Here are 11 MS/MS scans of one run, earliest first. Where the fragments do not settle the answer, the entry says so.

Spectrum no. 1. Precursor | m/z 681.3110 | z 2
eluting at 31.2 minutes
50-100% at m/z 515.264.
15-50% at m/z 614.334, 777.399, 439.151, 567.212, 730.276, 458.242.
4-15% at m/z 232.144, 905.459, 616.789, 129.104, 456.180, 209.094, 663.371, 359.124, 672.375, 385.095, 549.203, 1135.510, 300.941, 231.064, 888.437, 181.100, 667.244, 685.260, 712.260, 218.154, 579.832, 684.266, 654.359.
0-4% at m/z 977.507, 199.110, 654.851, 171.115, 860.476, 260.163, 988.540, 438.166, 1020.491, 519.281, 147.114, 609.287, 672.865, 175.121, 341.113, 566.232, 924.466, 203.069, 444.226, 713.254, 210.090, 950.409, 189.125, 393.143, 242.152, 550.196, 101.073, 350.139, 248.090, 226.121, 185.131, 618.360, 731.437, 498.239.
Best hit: EPN(+0.98)DQYVGPEGR (prob. 98%)
Formula: C57H84N16O23
Precursor mass error: +13.2 ppm
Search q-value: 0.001
Order not fixed by the main ion series: P9-E10
Peak labels: y5 at 515.264 | y6 at 614.334 | y7 at 777.399 | b4-H2O at 439.151 | b5-H2O at 567.212 | b6-H2O at 730.276 | y4 at 458.242 | y2 at 232.144 | y8 at 905.459 | y11 2+ at 616.789 | int(PN(+0.98)DQ) at 456.180 | b2-H2O at 209.094 | int(N(+0.98)DQ) at 359.124 | y10 at 1135.510 | int(N(+0.98)D) at 231.064 | y8-NH3 at 888.437 | a2 at 199.110 | y9 at 1020.491 | y1 at 175.121 | int(N(+0.98)D-CO) at 203.069 | y8-H2O 2+ at 444.226 | imm Q at 101.073 | y5-NH3 at 498.239

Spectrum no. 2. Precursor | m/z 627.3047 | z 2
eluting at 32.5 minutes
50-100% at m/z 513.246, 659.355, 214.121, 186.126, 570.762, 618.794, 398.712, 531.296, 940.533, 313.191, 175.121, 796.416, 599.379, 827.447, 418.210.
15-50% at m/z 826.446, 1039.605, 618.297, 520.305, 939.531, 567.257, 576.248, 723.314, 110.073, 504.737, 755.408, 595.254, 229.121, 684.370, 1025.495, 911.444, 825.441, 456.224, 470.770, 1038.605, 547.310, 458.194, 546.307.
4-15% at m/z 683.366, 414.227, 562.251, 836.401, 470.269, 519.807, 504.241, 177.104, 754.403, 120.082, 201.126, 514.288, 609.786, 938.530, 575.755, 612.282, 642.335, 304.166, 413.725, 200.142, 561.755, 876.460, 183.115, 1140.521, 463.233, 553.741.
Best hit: LDNDHQINER (prob. 99%)
Formula: C50H80N18O20
Precursor mass error: +12.1 ppm
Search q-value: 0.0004
Specificity: one end was not made by the enzyme
Order not fixed by the main ion series: none
Peak labels: y8 2+ at 513.246 | y5 at 659.355 | y9 2+ at 570.762 | p-NH3 2+ at 618.794 | y6 2+ at 398.712 | y4 at 531.296 | y1 at 175.121 | y6 at 796.416 | y3 at 418.210 | p-H2O 2+ at 618.297 | a5 at 567.257 | b6 at 723.314 | imm H at 110.073 | y8-NH3 2+ at 504.737 | b5 at 595.254 | b2 at 229.121 | y8 at 1025.495 | y7 at 911.444 | y7 2+ at 456.224 | b4 at 458.194 | y9-NH3 2+ at 562.251 | b7 at 836.401 | y8-H2O 2+ at 504.241 | a2 at 201.126 | y5-NH3 at 642.335 | y2 at 304.166 | y9-H2O 2+ at 561.755 | y9 at 1140.521

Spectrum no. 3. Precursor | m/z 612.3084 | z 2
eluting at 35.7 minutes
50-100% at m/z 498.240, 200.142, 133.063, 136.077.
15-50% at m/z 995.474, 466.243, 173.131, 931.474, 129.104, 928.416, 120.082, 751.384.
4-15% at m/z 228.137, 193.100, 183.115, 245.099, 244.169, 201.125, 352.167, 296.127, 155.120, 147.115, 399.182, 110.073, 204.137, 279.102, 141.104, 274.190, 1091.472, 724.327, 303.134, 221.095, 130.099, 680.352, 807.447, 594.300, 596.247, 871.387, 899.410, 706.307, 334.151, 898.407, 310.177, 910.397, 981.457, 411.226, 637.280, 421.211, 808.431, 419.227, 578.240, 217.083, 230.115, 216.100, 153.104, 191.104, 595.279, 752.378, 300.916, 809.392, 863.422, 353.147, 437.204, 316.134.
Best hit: NIPM(+15.99)ANFSQGK picked at isotope +1 (prob. 99%)
Formula: C52H83N15O17S
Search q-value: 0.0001
Protein match: Rhodanese-like domain protein (C122C_2004, A0A9Q3SXN2)
Order not fixed by the main ion series: N1-I2, P3-M4, A5-F7, S8-Q9
Peak labels: y9 2+ at 498.240 | a2 at 200.142 | y9 at 995.474 | y9-CH4SO 2+ at 466.243 | y9-CH4SO at 931.474 | y1-H2O at 129.104 | imm F at 120.082 | y7 at 751.384 | b2 at 228.137 | y1 at 147.115 | y2 at 204.137 | y4 at 419.227 | int(PM(+15.99)A) at 316.134

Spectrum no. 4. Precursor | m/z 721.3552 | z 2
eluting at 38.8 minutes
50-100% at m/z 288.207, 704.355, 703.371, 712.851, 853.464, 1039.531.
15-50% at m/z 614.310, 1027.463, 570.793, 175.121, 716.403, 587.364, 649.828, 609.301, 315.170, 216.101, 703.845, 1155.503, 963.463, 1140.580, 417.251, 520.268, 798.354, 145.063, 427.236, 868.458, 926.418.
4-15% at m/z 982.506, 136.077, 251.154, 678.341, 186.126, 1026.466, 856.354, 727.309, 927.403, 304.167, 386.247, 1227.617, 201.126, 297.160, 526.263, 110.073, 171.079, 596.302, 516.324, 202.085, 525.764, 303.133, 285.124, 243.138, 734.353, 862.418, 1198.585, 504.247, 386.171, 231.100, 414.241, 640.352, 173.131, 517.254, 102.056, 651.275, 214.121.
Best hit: LSNVTQFM(+15.99)AEER picked at isotope +1 (prob. 99%)
Formula: C60H97N17O22S
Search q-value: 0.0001
Order not fixed by the main ion series: L1-S2, F7-M8, A9-E10
Peak labels: y8 at 1027.463 | y1 at 175.121 | b3 at 315.170 | y8-CH4SO at 963.463 | y6 at 798.354 | y7 at 926.418 | y2 at 304.167 | a4 at 386.247 | b2 at 201.126 | b3-H2O at 297.160 | y6-CH4SO at 734.353 | y7-CH4SO at 862.418 | y4 at 504.247 | b4 at 414.241 | a2 at 173.131 | imm E at 102.056

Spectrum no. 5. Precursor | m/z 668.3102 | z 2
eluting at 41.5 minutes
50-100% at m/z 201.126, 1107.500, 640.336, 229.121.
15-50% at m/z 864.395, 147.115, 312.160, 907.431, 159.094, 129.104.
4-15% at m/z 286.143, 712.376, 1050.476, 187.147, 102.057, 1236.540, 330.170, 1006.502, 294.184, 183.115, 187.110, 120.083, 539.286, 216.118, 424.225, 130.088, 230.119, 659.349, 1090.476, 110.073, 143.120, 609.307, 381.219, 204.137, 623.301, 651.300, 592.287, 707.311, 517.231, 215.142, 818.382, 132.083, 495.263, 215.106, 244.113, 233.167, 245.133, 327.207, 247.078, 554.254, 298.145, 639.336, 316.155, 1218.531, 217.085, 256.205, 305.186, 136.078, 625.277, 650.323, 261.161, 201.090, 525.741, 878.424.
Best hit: VEGWN(-17.03)GTNNSFK (prob. 60%); else VEGWNGTN(-17.03)NSFK (prob. 10%)
Peak labels (first sequence): a2 at 201.126 | y10 at 1107.500 | b2 at 229.121 | y8 at 864.395 | y1 at 147.115 | imm W at 159.094 | y1-H2O at 129.104 | b3 at 286.143 | y9 at 1050.476 | imm E at 102.057 | y11 at 1236.540 | y2 at 294.184 | imm F at 120.083 | int(GW-CO) at 216.118 | y1-NH3 at 130.088 | y10-NH3 at 1090.476 | y5 at 609.307 | y3 at 381.219 | y9-NH3 2+ at 517.231 | y4 at 495.263 | int(GW) at 244.113 | y10 2+ at 554.254 | y11-H2O at 1218.531 | y9 2+ at 525.741

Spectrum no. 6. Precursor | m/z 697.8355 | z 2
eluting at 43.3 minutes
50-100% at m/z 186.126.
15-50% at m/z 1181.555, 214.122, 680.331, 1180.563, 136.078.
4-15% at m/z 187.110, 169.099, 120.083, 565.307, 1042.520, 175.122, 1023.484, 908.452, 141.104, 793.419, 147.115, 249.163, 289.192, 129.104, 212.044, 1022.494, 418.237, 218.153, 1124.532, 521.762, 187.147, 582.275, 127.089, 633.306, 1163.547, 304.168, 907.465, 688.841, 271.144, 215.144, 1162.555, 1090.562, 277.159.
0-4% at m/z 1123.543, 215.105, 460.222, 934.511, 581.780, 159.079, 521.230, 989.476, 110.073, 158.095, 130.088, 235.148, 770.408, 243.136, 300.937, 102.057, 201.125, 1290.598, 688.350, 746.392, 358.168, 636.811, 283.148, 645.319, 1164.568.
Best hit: NVGTDN(+0.98)IDFEAAK (prob. 55%); else NVGTDNIDFEAAK picked at isotope +1 (prob. 35%); else N(+0.98)VGTDNIDFEAAK (prob. 5%)
Peak labels (first sequence): a2 at 186.126 | y11 at 1181.555 | b2 at 214.122 | y6 at 680.331 | imm F at 120.083 | y5 at 565.307 | y9 at 1023.484 | y8 at 908.452 | y7 at 793.419 | y1 at 147.115 | y3 at 289.192 | y1-H2O at 129.104 | y4 at 418.237 | y2 at 218.153 | y10 at 1124.532 | y11-H2O 2+ at 582.275 | y11-H2O at 1163.547 | b3 at 271.144 | int(GT) at 159.079 | y1-NH3 at 130.088 | imm E at 102.057 | y2-NH3 at 201.125

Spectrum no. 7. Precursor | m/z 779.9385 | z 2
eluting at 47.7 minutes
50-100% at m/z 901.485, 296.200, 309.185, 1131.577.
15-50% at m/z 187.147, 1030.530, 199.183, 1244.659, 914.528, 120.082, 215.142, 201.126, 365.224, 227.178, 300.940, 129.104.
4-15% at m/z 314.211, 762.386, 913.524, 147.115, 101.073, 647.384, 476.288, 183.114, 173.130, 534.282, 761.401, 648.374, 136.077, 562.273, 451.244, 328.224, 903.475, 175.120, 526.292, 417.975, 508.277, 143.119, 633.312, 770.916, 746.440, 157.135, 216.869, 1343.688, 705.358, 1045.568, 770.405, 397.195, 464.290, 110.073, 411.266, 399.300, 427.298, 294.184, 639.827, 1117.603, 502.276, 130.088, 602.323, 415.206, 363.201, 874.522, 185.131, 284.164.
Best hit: VTIITEPVNDISTR picked at isotope +1 (prob. 99%)
Formula: C67H116N18O24
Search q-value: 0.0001
Order not fixed by the main ion series: V1-T2, P7-V8, N9-D10, S12-T13
Peak labels: y8 at 901.485 | b3-H2O at 296.200 | y10 at 1131.577 | int(TI-CO) at 187.147 | y9 at 1030.530 | int(II-CO) at 199.183 | y11 at 1244.659 | int(TI) at 215.142 | b2 at 201.126 | int(II) at 227.178 | b3 at 314.211 | y4 at 476.288 | b2-H2O at 183.114 | a2 at 173.130 | y8 2+ at 451.244 | int(TII) at 328.224 | y1 at 175.120 | p-NH3 2+ at 770.916 | y6 at 705.358 | a4 at 399.300 | b4 at 427.298 | y3 at 363.201

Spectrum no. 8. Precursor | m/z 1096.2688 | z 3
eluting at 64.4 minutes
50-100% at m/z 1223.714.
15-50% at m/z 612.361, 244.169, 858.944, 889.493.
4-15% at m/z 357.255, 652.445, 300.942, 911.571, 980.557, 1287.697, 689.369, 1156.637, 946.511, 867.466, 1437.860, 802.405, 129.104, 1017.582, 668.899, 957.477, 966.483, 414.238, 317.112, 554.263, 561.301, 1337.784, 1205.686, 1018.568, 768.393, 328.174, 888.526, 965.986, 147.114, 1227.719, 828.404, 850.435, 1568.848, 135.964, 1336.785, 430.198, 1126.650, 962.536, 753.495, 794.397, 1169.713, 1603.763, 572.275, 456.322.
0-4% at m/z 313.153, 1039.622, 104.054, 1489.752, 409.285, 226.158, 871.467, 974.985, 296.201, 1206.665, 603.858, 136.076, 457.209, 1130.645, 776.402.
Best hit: KGDIFQSLGPLMSDNLMTLPSQGTTPVVLPK picked at isotope +2 (prob. 99%)
Formula: C146H242N36O45S2
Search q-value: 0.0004
Protein match: DUF2785 domain-containing protein (C122C_1535, A0ABP2B9Y6)
Order not fixed by the main ion series: K1-I4, P10-L11, S13-D14, G23-T24, P26-V27
Peak labels: y12 at 1223.714 | y12 2+ at 612.361 | y2 at 244.169 | b16 2+ at 858.944 | b8 at 889.493 | y3 at 357.255 | y6 at 652.445 | y9 at 911.571 | b12 at 1287.697 | b6 at 689.369 | b11 at 1156.637 | b9 at 946.511 | y14 at 1437.860 | b15 2+ at 802.405 | y1-H2O at 129.104 | y13 2+ at 668.899 | b18-NH3 2+ at 966.483 | b4 at 414.238 | int(SDN) at 317.112 | b5 at 561.301 | y13 isotope at 1337.784 | y12-H2O at 1205.686 | b18-H2O 2+ at 965.986 | y1 at 147.114 | b16-NH3 2+ at 850.435 | y13 at 1336.785 | int(SDNL) at 430.198 | y11 at 1126.650 | y7 at 753.495 | b15 at 1603.763 | int(PSQGTT) at 572.275 | y4 at 456.322 | int(PSQ) at 313.153 | y10 at 1039.622 | imm M at 104.054 | b14 at 1489.752 | int(PVVL) at 409.285 | y2-H2O at 226.158 | b8-H2O at 871.467 | b18 2+ at 974.985 | int(PVV) at 296.201 | y12-NH3 at 1206.665 | y12-NH3 2+ at 603.858 | b7 at 776.402

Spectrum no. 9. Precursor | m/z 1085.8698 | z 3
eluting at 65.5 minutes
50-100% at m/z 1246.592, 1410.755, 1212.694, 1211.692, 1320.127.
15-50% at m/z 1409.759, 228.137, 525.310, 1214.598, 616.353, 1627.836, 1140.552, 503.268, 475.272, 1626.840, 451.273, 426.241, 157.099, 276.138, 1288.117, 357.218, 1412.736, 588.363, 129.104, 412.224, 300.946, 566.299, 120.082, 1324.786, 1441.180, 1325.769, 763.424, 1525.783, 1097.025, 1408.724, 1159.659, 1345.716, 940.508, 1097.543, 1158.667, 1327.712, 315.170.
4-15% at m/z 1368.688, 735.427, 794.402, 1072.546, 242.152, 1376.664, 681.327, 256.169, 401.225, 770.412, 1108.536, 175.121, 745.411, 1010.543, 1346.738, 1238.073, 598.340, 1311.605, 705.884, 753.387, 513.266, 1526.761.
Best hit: GVAFGALFPDSPDTM(+15.99)HQVNEFALLDDLYR picked at isotope +1 (prob. 85%)
Formula: C147H216N36O46S
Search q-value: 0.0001
Order not fixed by the main ion series: G1-V2, F4-A6, P9-D10, P12-V18, N19-L23, L27-Y28
Peak labels: y21 2+ at 1246.592 | y22 2+ at 1320.127 | b3 at 228.137 | b7 at 616.353 | y19 2+ at 1140.552 | b6 at 503.268 | a6 at 475.272 | y3 at 451.273 | b2 at 157.099 | int(AFG) at 276.138 | y22-CH4SO 2+ at 1288.117 | a2 at 129.104 | y4 at 566.299 | imm F at 120.082 | b8 at 763.424 | y18 2+ at 1097.025 | y11 at 1368.688 | a8 at 735.427 | y6 at 794.402 | int(GAL) at 242.152 | y23 2+ at 1376.664 | y5 at 681.327 | y1 at 175.121 | b8-H2O at 745.411 | y21-NH3 2+ at 1238.073 | b7-H2O at 598.340 | y22-NH3 2+ at 1311.605

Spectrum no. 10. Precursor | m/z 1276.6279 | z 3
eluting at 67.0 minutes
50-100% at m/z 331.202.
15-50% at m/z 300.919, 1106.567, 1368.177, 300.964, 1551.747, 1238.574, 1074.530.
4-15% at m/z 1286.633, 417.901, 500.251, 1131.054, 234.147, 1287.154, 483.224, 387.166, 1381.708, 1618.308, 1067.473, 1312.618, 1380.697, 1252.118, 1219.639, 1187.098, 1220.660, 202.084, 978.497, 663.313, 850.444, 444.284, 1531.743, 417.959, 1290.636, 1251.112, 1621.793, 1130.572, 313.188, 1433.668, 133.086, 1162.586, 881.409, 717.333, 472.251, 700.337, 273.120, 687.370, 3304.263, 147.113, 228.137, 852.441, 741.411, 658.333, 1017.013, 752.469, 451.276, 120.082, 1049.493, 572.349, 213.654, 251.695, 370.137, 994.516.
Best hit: GLTFDFEADAPGPLVYNQEELETALQQYDQIPSK picked at isotope +1 (prob. 70%); else GLTFDFEADAPGPLVYN(+0.98)QEELETALQQYDQIPSK (prob. 15%)
Peak labels (first sequence): y3 at 331.202 | y9 at 1106.567 | y2 at 234.147 | b10 at 1067.473 | y24 2+ at 1380.697 | y10 at 1219.639 | y8 at 978.497 | b6-H2O at 663.313 | y7 at 850.444 | y4 at 444.284 | y3-H2O at 313.188 | b8 at 881.409 | y6 at 687.370 | y1 at 147.113 | imm F at 120.082 | y5 at 572.349

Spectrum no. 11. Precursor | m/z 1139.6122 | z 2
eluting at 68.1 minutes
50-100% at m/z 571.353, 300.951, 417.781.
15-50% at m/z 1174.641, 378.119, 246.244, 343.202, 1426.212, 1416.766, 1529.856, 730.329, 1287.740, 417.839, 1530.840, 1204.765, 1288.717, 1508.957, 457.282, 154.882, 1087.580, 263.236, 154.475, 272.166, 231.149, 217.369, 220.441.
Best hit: MMDIGTVLELSSNTLTPVIDK picked at isotope +1 (prob. 90%)
Formula: C98H169N23O34S2
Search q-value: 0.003
Order not fixed by the main ion series: M1-D3, I4-V7, S11-T16, P17-K21
Peak labels: y5 at 571.353 | y11 at 1174.641 | b3 at 378.119 | y13 at 1416.766 | y14 at 1529.856 | b7-H2O at 730.329 | y12 at 1287.740

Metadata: Cells lysed in 8 M urea by bead beating, reduced (DTT), alkylated (chloroacetamide), trypsin digested, desalted; nanoLC C18 50 min gradient on Q Exactive HF-X, DDA, HCD, positive mode, label-free quantification. Digestion: trypsin. Instrument and fragmentation method: Q Exactive HF-X, HCD.